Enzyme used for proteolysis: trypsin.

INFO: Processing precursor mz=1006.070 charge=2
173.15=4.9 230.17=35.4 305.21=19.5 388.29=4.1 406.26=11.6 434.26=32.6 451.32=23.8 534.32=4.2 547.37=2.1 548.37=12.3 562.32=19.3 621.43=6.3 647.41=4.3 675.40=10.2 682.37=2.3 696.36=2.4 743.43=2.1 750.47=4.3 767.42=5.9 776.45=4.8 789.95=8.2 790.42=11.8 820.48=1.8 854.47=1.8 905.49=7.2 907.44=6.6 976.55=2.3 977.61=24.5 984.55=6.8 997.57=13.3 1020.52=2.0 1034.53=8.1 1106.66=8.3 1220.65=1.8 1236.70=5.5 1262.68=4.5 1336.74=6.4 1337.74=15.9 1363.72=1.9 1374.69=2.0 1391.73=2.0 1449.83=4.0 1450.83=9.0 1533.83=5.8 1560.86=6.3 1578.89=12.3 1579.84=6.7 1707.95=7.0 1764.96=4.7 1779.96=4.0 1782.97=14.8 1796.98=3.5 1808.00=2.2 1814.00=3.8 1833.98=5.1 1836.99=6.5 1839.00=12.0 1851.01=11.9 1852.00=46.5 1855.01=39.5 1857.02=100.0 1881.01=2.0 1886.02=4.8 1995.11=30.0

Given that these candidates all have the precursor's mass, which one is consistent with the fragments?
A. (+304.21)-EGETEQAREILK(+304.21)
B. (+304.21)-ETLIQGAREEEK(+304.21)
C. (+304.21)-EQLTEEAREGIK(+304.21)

C
For the b and y ions, the match counts are 2 for A, 3 for B and 12 for C.

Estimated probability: 0.99
Peak assignments: 451.32 [y_1 +K(+304.21)], 621.43 [y_3 +GI], 750.47 [y_4 +E], 977.61 [y_6 +AR], 1336.74 [y_9 +TEE], 1449.83 [y_10 +L], 434.26 [b_1 +(+304.21)-E], 562.32 [b_2 +Q], 675.40 [b_3 +L], 776.45 [b_4 +T], 905.49 [b_5 +E], 1034.53 [b_6 +E], 1560.86 [y_11-NH3], 406.26 [a_1], 534.32 [a_2], 647.41 [a_3], 997.57 [precursor-NH3^2+], 305.21 [tag ion]